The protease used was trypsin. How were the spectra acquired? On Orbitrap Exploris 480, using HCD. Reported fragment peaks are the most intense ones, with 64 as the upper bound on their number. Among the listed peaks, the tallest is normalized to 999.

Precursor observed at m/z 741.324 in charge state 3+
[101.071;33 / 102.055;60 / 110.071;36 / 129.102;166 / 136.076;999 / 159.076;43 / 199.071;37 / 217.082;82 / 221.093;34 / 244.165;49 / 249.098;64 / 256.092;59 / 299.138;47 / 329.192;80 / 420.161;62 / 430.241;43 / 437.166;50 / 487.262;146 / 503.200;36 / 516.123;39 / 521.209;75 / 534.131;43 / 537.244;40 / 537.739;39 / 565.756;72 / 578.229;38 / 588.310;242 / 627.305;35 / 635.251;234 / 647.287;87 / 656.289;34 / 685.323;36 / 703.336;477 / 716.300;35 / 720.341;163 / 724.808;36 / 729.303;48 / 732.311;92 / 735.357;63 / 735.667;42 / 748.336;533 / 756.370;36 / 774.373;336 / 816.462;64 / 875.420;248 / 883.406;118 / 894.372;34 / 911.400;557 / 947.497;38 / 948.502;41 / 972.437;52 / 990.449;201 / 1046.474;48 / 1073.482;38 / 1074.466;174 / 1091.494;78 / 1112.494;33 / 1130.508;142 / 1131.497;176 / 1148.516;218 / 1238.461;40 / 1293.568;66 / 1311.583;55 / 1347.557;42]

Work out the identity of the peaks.
329.192 (y3 +GPR); 430.241 (y4 +T); 487.262 (y5 +G); 588.310 (y6 +T); 703.336 (y7 +D); 774.373 (y8 +A); 875.420 (y9 +T); 990.449 (y10 +D); 1091.494 (y11 +T); 1148.516 (y12 +G); 1311.583 (y13 +Y); 656.289 (y13++); 249.098 (b2 +[-17.0265]-QH); 420.161 (b4 +GN); 521.209 (b5 +T); 578.229 (b6 +G); 635.251 (b7 +G); 748.336 (b8 +L); 911.400 (b9 +Y); 1074.466 (b10 +Y); 537.739 (b10++); 1347.557 (b13 +GTD); 724.808 (b14++ +T); 685.323 (y7-H2O); 756.370 (y8-H2O); 972.437 (y10-H2O); 1073.482 (y11-H2O); 537.244 (y11-H2O++); 1130.508 (y12-H2O); 565.756 (y12-H2O++); 1293.568 (y13-H2O); 647.287 (y13-H2O++); 503.200 (b5-H2O); 894.372 (b9-NH3); 716.300 (b14-NH3++); 720.341 (a8); 883.406 (a9); 1046.474 (a10); 159.076 (int TG); 199.071 (int TD-H2O); 217.082 (int TD); 221.093 (int YG); 437.166 (int YGTD); 101.071 (immonium Q); 110.071 (immonium H); 136.076 (immonium Y)

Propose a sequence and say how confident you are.
[-17.0265]-QHGNTGGLYYGTDTADTGTGPR - 90%

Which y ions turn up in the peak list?
y3, y4, y5, y6, y7, y8, y9, y10, y11, y12 and y13.

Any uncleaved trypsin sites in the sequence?
Missed sites: 0.

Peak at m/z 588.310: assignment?
m/z 588.310 = y6; the last 6 residues (TGTGPR), charge 1+.